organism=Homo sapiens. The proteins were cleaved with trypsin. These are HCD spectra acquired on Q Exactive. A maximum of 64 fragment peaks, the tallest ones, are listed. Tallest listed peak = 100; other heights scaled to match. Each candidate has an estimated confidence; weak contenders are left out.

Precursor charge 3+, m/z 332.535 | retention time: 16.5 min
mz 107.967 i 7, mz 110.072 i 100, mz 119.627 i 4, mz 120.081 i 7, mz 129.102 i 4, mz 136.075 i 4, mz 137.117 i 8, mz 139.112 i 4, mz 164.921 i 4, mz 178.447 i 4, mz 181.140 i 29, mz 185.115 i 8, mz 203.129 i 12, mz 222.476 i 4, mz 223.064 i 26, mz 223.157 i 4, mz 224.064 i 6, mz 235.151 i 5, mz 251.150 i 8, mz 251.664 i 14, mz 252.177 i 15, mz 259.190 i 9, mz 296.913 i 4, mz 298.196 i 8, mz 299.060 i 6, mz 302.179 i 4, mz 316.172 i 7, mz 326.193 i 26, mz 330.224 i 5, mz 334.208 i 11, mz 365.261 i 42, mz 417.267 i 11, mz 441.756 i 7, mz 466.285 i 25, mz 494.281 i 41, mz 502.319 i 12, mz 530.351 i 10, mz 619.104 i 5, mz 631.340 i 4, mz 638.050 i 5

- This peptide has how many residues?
  8 residues in total.

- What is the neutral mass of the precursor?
  From (m/z − 1.00728) × 3 we get 994.583 Da.

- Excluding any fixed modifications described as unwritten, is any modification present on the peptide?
  Yes. Mods: a heavy SILAC label on R1 and a heavy SILAC label on R8.

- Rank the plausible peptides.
  R[+6.0201]YPAHLAR[+6.0201]
Confidence in the match: 98%

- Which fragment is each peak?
  y1 = 181.14, y2 = 252.18, y3 = 365.26, y4 = 502.32, y4²⁺ = 251.66, b2 = 326.19, b4 = 494.28, b5 = 631.34, b5²⁺ = 316.17, y2-NH3 = 235.15, a2 = 298.20, a4 = 466.29, int(HL-CO) = 223.16, int(HL) = 251.15, imm H = 110.07, imm Y = 136.08

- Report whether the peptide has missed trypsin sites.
  No missed cleavages.

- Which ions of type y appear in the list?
  y1, y2, y3 and y4.

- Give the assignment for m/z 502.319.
  The signal at m/z 502.319 corresponds to y4, namely the last 4 residues (HLAR), charge 1+.